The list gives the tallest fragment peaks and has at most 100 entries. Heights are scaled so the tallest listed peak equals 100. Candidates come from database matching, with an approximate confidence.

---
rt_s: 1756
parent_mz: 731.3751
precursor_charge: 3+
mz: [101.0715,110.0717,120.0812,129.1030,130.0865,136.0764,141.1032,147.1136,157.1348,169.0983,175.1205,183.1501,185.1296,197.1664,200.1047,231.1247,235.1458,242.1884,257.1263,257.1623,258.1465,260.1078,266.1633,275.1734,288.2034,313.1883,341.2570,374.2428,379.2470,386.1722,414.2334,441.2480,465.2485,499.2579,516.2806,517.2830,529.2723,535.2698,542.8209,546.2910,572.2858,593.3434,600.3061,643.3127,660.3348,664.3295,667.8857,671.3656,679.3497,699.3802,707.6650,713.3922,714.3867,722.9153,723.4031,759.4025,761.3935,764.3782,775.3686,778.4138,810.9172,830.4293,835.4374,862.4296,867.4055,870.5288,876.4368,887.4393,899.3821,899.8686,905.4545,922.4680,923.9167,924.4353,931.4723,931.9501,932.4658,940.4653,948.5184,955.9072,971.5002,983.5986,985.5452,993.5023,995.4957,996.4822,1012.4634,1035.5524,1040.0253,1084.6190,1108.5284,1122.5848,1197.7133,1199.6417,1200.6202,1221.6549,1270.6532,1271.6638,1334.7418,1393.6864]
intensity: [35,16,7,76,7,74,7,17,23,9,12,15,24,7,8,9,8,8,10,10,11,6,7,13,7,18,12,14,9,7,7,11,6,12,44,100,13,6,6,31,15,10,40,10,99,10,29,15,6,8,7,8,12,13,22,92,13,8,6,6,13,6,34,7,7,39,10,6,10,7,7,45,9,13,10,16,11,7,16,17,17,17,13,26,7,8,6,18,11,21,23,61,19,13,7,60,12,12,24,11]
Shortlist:
- LAQQMVKDGLDAYVNGDVQK (confident)
Modified residues: none
Chemical formula: C94H154N26O32S
Monoisotopic mass: 2191.0943 Da
Precursor mass error: +4.2 ppm
Matched intensity: 51%
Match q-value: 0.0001
Observed mass: 2191.103 Da
Fragment matches: 147.1136 is y1+, 275.1734 is y2+, 374.2428 is y3+, 546.2910 is y5+, 660.3348 is y6+, 759.4025 is y7+, 922.4680 is y8+, 993.5023 is y9+, 1108.5284 is y10+, 1393.6864 is y13+, 761.3935 is y14++, 810.9172 is y15++, 876.4368 is y16++, 940.4653 is y17++, 1040.0253 is y19++, 185.1296 is b2+, 313.1883 is b3+, 441.2480 is b4+, 572.2858 is b5+, 671.3656 is b6+, 971.5002 is b9+, 600.3061 is b11++, 1270.6532 is b12+, 129.1030 is y1-H2O+, 130.0865 is y1-NH3+, 257.1623 is y2-H2O+, 258.1465 is y2-NH3+, 529.2723 is y5-NH3+, 643.3127 is y6-NH3+, 905.4545 is y8-NH3+, 931.4723 is y17-H2O++, 931.9501 is y17-NH3++, 995.4957 is y18-H2O++, 157.1348 is a2+, 200.1047 is internal AQ, 257.1263 is internal QQ, 260.1078 is internal QM, 386.1722 is internal VNGD, 414.2334 is internal KDGL, 101.0715 is Imm-Q, 136.0764 is Imm-Y, 1271.6638 is b12+ iso1
Further peaks fit a co-eluting peptide: KLVSSLGVEEFVR (2+, m/z 731.93): 175.1205 is y1+, 242.1884 is b2+, 341.2570 is b3+, 778.4138 is y6+, 835.4374 is y7+, 948.5184 is y8+, 1035.5524 is y9+, 1122.5848 is y10+, 1221.6549 is y11+, 1334.7418 is y12+

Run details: The biological source of the sample is Desulfofundulus sp. TPOSR. Experimental condition: strain: TPOSR (DSM 110707); genome: GCF_011393055.1; material: cells; treatment: lactate (20 mM) as electron donor; time: mid-exponential phase. The proteins underwent trypsin digestion. Mass spectrometer Orbitrap Exploris 480, fragmentation HCD.